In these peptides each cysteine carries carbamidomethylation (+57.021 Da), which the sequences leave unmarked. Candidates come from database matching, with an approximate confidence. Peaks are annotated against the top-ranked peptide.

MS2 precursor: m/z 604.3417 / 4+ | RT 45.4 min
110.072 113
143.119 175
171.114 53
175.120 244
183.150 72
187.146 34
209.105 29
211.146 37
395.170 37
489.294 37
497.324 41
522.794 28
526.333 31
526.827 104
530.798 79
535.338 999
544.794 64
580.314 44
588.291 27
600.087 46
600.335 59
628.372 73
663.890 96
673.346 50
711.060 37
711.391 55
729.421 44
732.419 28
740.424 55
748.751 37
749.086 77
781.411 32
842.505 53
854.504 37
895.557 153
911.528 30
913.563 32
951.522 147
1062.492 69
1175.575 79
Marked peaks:
175.120 → y1 +R
489.294 → y3 +WK
535.338 → y8²⁺
628.372 → y10²⁺ +AD
663.890 → y11²⁺ +A
732.419 → y12²⁺ +H
711.060 → y18³⁺
748.751 → y19³⁺ +L
171.114 → b2 +GL
497.324 → b5 +LGR
740.424 → b7 +WG
951.522 → b9 +PN
544.794 → b10²⁺ +H
580.314 → b11²⁺ +A
673.346 → b13²⁺ +AD
729.421 → y5-NH3
842.505 → y6-NH3
526.333 → y8-H2O²⁺
526.827 → y8-NH3²⁺
143.119 → a2
600.087 → prec-NH3⁴⁺
183.150 → internal PI-CO
209.105 → internal HA
211.146 → internal PI
395.170 → internal HAAD
110.072 → immonium H
600.335 → prec-NH3⁴⁺ M+1
711.391 → y18³⁺ M+1
749.086 → y19³⁺ M+1
Call: GLLGRWGPNHAADPIITRWKR [confident, 99%]
Intensity explained: 83%; Backbone bonds with an ion: 10 of 20; Taxon: Homo sapiens; Precursor neutral mass: 2413.338 Da; Order taken from the database: G1-L2, G4-R5, W6-G7, P8-N9, A12-D13, P14-R18, W19-K20

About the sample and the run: The specimen is from Homo sapiens. Proteins were subjected to digestion with trypsin. Fragmentation method: HCD.